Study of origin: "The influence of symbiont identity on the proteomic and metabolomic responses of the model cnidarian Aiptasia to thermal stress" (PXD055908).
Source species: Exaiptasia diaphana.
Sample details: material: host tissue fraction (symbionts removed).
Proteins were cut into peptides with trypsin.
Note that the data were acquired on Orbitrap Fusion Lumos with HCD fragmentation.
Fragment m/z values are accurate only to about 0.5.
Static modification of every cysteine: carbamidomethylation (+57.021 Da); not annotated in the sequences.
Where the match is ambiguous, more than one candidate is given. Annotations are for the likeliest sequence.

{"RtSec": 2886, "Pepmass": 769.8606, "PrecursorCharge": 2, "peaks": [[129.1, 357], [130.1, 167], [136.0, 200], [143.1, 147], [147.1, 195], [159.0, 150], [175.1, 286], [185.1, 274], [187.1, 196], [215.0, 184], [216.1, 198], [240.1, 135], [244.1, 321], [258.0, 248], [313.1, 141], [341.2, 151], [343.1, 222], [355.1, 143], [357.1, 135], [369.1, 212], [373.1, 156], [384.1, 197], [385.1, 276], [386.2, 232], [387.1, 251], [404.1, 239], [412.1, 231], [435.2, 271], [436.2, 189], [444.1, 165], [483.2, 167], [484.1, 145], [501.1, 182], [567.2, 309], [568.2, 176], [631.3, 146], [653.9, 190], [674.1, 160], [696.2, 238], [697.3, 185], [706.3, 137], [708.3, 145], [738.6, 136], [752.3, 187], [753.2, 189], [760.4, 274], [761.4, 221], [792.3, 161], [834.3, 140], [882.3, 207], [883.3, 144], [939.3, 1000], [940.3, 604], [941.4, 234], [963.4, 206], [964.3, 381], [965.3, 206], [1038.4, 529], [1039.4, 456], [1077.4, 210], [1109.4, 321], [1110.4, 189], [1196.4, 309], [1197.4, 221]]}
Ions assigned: 147.1 = y1, 404.1 = y3, 567.2 = y4, 696.2 = y5, 882.3 = y6, 939.3 = y7, 1038.4 = y8, 1109.4 = y9, 1196.4 = y10, 215.0 = b2, 343.1 = b3, 501.1 = b5, 129.1 = y1-H2O, 258.0 = y2-H2O, 387.1 = y3-NH3, 412.1 = b4-H2O, 483.2 = b5-H2O, 187.1 = a2, 136.0 = imm(Y), 159.0 = imm(W), 883.3 = y6 M+1, 940.3 = y7 M+1, 1110.4 = y9 M+1, 1197.4 = y10 M+1
Peptide: VDQSAVGWEYQEK (confidence 99%)
PTMs: none; Molecular formula: C68H99N17O24; Theoretical neutral mass: 1537.7049 Da; Explained intensity: 46%; Backbone bonds with an ion: 10 of 12; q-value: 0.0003; From protein: SH3 domain-containing protein (A0A913WY66); Species: Exaiptasia diaphana